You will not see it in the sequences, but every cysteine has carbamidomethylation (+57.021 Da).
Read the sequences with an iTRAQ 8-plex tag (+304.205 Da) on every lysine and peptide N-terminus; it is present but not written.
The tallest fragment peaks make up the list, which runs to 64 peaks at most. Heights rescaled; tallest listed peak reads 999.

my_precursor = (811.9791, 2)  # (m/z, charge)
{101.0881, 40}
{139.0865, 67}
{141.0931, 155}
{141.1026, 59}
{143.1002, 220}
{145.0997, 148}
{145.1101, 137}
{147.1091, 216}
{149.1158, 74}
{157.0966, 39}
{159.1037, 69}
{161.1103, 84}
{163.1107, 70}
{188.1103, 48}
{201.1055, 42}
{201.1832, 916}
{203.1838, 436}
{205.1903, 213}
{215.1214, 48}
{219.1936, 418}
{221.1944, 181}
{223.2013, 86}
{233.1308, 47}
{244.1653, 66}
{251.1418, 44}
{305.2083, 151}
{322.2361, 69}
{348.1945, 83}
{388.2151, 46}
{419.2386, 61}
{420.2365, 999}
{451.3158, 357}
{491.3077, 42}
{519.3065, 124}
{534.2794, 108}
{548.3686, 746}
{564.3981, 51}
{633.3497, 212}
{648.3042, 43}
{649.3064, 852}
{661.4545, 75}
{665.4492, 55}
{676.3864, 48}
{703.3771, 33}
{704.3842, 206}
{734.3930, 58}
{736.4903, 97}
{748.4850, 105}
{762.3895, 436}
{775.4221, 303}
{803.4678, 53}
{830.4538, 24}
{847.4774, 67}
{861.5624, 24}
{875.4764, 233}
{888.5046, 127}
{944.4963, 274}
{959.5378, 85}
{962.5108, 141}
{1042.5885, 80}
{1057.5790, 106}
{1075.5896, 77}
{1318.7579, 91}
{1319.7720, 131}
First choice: DNDLISLPK, probability 0.99
Mods: only the fixed ones
Elemental formula: C58[13C]14H123N17[15N]2O22
Monoisotopic mass: 1621.9500 Da
Intensity explained: 44%
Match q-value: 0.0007
Source protein: Ras suppressor protein 1 (RSU1, Q15404)
Organism: Homo sapiens
Order taken from the database: none
Fragment ions: 420.24 b1 | 451.32 y1 | 534.28 b2 | 548.37 y2 | 649.31 b3 | 661.45 y3 | 734.39 a4 | 748.49 y4 | 762.39 b4 | 803.47 p-17^2 | 847.48 a5 | 861.56 y5 | 875.48 b5 | 944.50 b6-18 | 962.51 b6 | 1057.58 b7-18 | 1075.59 b7

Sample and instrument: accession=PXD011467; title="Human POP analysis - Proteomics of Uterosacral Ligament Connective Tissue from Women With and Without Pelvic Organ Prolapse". Species: Homo sapiens. The study looks for proteins that differ in uterosacral ligament connective tissue between women with pelvic organ prolapse and control women. Tissue from four prolapse patients and four controls was labelled with iTRAQ, and the labelled samples were pooled and analysed together; candidates were checked by western blot. The sample: material: uterosacral ligament connective tissue. The digesting enzyme was trypsin. The spectra were recorded on Q Exactive.